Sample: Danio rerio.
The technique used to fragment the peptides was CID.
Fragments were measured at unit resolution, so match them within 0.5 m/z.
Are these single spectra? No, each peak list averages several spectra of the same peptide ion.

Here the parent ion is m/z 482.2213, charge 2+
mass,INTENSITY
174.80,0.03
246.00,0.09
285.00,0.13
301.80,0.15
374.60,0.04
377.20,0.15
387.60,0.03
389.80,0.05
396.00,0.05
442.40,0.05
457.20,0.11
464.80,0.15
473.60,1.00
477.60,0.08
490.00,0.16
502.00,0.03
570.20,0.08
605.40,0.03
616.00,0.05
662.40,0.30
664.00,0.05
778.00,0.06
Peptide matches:
#1 WDGDLMAR | 0.99
Modifications: none
Calculated mass: 962.4280 Da
Order not fixed by the main ion series: W1-D2, G3-D4
Fragment matches: y1 174.80, y2 246.00, b2-NH3 285.00, b2 301.80, y3 377.20, y4 490.00, y6 662.40